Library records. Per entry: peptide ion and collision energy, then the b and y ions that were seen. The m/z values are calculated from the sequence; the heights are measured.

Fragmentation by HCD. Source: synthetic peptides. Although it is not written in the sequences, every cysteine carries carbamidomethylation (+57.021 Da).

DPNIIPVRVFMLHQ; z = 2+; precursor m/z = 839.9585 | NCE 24
147.076 8 y1
213.087 1 b2
284.135 21 y2
327.130 7 b3
397.219 6 y3
440.214 24 b4
528.260 3 y4
553.298 16 b5
563.813 2 y9++
641.852 2 b11++
675.328 1 y5
676.897 1 y11++
698.394 3 b12++
733.919 3 y12++
766.924 24 b13++
782.445 100 y13++
905.520 1 b8
1004.589 1 b9
1126.619 25 y9
1151.657 2 b10
1239.703 7 y10
1282.698 3 b11
1395.782 7 b12
1532.841 1 b13

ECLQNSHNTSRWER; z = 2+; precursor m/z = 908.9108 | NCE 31
175.119 90 y1
290.081 17 b2
304.162 6 y2
403.165 9 b3
490.241 18 y3
543.265 15 y8++
586.781 19 y9++
643.803 9 y10++
764.374 18 y12++
821.855 20 b13++
844.390 100 y13++
869.357 11 b7
948.465 6 y7
983.400 12 b8
1085.524 7 y8
1327.581 8 b11
1642.703 40 b13

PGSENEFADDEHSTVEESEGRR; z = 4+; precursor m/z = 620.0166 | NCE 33
130.085 7 y3+++
155.081 45 b2
175.119 22 y1
194.624 14 y3++
242.114 14 b3
302.662 20 y5++
367.183 17 y6++
371.156 14 b4
388.242 8 y3
429.541 40 y11+++
431.704 8 y7++
472.555 13 y12+++
481.239 8 y8++
485.199 10 b5
510.897 20 y13+++
531.762 27 y9++
549.240 17 y14+++
572.919 20 y15+++
575.278 100 y10++
621.942 23 y16+++
643.808 32 y11++
708.329 28 y12++
765.843 43 y13++
794.002 8 y21+++
823.356 63 y14++
858.875 83 y15++
932.409 52 y16++
996.930 21 y17++
1062.401 11 b10

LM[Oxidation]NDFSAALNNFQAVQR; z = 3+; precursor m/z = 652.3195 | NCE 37
175.119 100 y1
261.127 32 b2
303.178 20 y2
375.170 27 b3
402.246 18 y3
473.283 57 y4
490.197 20 b4
601.342 65 y5
748.410 56 y6
862.453 39 y7
866.371 8 b8
976.496 33 y8
1089.580 12 y9

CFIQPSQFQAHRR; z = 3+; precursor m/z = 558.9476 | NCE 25
175.119 2 y1
308.106 22 b2
421.190 11 b3
515.271 1 y8++
563.797 78 y9++
627.826 52 y10++
684.368 100 y11++
757.902 11 y12++